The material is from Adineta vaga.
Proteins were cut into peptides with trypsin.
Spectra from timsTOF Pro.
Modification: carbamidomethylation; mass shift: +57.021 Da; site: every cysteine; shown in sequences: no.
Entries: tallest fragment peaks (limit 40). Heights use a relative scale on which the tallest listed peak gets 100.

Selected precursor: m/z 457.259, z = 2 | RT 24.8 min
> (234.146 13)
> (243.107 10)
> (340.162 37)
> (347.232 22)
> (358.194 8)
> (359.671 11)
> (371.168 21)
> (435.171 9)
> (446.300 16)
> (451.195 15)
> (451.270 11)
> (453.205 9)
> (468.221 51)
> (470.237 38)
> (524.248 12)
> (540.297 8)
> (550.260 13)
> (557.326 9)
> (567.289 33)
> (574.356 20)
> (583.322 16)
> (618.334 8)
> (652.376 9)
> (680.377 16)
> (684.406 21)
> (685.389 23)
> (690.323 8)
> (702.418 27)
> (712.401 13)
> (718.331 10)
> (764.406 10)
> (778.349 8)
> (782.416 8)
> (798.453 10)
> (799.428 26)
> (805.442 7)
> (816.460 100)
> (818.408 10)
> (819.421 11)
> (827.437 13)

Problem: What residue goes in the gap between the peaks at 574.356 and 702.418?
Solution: Observed difference: 128.062. Matching residue: glutamine (Q). Residue mass: 128.059.

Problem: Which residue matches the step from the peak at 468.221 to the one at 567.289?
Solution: Gap: 99.068 | Match: valine (V) | Residue mass: 99.068

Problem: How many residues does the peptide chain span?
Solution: Peptide length = 8 residues.

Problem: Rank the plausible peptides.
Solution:
1. PNQQVLSK (0.99)

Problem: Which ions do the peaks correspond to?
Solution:
234.146 y2
243.107 internal NQ
340.162 b3
347.232 y3
371.168 internal NQQ
446.300 y4
451.195 b4-NH3
468.221 b4
470.237 internal NQQV
550.260 b5-NH3
557.326 y5-NH3
567.289 b5
574.356 y5
652.376 a6
680.377 b6
684.406 y6-H2O
685.389 y6-NH3
702.418 y6
798.453 y7-H2O
799.428 y7-NH3
816.460 y7

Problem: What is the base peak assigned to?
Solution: The signal at m/z 816.460 corresponds to y7, namely the last 7 residues (NQQVLSK), charge 1+.

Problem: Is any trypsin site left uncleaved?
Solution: Zero missed sites.